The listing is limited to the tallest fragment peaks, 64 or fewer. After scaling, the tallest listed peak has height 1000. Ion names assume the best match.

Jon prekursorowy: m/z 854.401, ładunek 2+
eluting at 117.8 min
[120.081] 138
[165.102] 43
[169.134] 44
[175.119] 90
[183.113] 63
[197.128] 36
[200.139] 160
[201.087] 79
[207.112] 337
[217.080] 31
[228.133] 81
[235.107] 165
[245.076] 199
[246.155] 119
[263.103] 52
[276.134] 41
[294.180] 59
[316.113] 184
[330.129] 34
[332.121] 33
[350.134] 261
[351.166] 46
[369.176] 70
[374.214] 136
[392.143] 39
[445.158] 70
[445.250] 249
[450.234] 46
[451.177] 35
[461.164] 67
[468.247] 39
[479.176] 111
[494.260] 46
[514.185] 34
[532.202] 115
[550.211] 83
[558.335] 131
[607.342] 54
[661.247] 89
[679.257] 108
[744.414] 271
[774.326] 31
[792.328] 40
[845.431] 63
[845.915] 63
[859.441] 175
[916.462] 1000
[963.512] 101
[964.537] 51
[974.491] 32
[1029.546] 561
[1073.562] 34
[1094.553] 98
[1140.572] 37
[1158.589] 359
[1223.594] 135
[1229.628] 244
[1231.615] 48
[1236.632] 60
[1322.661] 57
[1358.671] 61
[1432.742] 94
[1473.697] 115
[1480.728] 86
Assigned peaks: y1 +R (175.119), y2 +A (246.155), y3 +Q (374.214), y4 +A (445.250), y5 +L (558.335), y6 +W (744.414), y7 +D (859.441), y8 +G (916.462), y9 +L (1029.546), y10 +E (1158.589), y11 +A (1229.628), y12 +E (1358.671), y13 +D (1473.697), b2 +SF (235.107), b3 +D (350.134), b4 +E (479.176), b5 +A (550.211), b6 +E (679.257), y10-H2O (1140.572), b3-H2O (332.121), b4-H2O (461.164), b5-H2O (532.202), b6-H2O (661.247), b7-H2O (774.326), a2 (207.112), internal-EA (201.087), internal-DE-CO (217.080), internal-DE (245.076), internal-FD (263.103), internal-DEA (316.113), internal-EAE (330.129), internal-FDE (392.143), internal-DEAE (445.158), immonium F (120.081)
Candidates, best first:
- SFDEAELGDWLAQAR (confidence 0.99)
Chemical formula: C75H110N20O26
Theoretical neutral mass: 1706.7900 Da
Intensity explained: 76%
Bonds covered: 13 of 14
Protein's organism: Rhizobium johnstonii
Precursor neutral mass: 1706.787 Da
Another precursor seems to contribute: QVGTVEMGDAILAEFK, charge 2, m/z 854.44; its peaks: b2 (228.133), y2 (294.180), y4 (494.260), y5 (607.342), y9 (963.512), y10 (1094.553), y11 (1223.594), y12 (1322.661), y14 (1480.728)

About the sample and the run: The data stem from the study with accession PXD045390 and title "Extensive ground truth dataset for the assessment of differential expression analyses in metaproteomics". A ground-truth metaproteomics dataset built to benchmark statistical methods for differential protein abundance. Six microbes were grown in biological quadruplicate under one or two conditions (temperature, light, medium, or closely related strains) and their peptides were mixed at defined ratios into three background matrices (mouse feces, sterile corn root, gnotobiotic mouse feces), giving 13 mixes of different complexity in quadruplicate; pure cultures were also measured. The proteins underwent trypsin digestion. Acquisition details: instrument Orbitrap Exploris 480, fragmentation HCD.